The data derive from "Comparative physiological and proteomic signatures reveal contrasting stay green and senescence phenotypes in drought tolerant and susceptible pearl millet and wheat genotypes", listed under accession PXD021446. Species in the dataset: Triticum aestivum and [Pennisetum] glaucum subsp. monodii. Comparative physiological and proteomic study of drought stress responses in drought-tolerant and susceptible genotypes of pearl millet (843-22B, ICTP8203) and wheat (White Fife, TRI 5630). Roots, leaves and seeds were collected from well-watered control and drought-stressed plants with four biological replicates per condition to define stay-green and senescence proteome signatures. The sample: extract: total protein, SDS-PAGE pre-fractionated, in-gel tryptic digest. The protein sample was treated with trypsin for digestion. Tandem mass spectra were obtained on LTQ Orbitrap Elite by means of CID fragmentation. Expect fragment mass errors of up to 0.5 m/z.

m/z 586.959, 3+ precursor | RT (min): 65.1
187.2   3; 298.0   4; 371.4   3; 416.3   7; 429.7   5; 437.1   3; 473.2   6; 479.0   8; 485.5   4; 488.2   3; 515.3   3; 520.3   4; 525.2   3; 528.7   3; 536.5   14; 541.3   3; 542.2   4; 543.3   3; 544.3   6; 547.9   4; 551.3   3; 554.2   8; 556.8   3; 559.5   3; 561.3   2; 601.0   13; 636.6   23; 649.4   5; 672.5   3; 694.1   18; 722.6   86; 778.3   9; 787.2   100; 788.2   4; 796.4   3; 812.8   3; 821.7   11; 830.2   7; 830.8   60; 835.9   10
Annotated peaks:
416.3	y4
515.3	y5
479.0	y9(2+)
536.5	y10(2+)
601.0	y11(2+)
636.6	y12(2+)
694.1	y13(2+)
722.6	y14(2+)
787.2	y15(2+)
830.8	y16(2+)
187.2	b2
488.2	b5
672.5	b13(2+)
541.3	b6-18
778.3	y15-17(2+) or y15-18(2+)
821.7	y16-18(2+) or y16-17(2+)
Best candidate: VSEGDAEDVDRAVVAAR
Match confidence: very high, 99%
Theoretical neutral mass: 1757.8544 Da; Explained intensity: 78%; Bonds covered: 10 of 16; Neutral mass: 1757.855 Da